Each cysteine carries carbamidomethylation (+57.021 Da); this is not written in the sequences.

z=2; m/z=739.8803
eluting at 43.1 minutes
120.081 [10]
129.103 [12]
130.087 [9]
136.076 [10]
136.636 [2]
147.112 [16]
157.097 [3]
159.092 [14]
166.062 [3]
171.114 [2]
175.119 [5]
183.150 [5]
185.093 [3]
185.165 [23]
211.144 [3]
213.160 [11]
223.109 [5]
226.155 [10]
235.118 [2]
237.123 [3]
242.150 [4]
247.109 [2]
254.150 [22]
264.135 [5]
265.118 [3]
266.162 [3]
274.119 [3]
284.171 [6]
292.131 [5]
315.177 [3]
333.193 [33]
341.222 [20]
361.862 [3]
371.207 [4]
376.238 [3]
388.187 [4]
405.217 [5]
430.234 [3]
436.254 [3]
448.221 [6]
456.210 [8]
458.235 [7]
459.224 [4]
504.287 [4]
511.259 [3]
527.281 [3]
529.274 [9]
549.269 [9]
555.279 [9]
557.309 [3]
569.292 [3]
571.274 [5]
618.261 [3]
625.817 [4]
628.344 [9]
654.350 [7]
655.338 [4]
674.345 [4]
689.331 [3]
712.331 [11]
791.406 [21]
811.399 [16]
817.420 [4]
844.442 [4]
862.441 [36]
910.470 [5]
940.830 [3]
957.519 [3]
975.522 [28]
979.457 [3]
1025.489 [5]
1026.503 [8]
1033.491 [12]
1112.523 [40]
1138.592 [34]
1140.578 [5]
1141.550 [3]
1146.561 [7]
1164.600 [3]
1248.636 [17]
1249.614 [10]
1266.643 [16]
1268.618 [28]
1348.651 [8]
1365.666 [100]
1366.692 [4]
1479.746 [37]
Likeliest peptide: IPK[+27.9949]SDVVYTDWK
Reliability: 0.90
Not ruled out: none in contention
PTMs: formylation on K3
Formula: C69H103N15O21
Calculated monoisotopic mass: 1477.7453 Da
Species: Homo sapiens
Residues the ladder does not order: none
Peak assignments:
| m/z | ion |
|---|---|
| 129.103 | y1-H2O |
| 130.087 | y1-NH3 |
| 136.076 | Imm-Y |
| 147.112 | y1 |
| 159.092 | Imm-W |
| 183.150 | a2 |
| 211.144 | b2 |
| 333.193 | y2 |
| 436.254 | b4-H2O |
| 448.221 | y3 |
| 456.210 | internal-PK[+27.9949]SD |
| 549.269 | y4 |
| 555.279 | internal-PK[+27.9949]SDV |
| 569.292 | b5 |
| 625.817 | y10-H2O^2+ |
| 654.350 | internal-PK[+27.9949]SDVV |
| 712.331 | y5 |
| 811.399 | y6 |
| 910.470 | y7 |
| 1025.489 | y8 |
| 1112.523 | y9 |
| 1146.561 | b10 |
| 1268.618 | y10 |
| 1348.651 | y11-NH3 |
| 1365.666 | y11 |

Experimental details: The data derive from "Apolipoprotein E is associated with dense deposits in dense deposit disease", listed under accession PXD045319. This sample is of Homo sapiens origin. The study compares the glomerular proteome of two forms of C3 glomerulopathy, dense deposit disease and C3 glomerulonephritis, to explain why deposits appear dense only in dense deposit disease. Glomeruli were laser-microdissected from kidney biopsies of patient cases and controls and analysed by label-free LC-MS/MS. Experimental condition: material: laser-microdissected glomeruli (FFPE kidney biopsy). The peptides come from proteins digested with trypsin.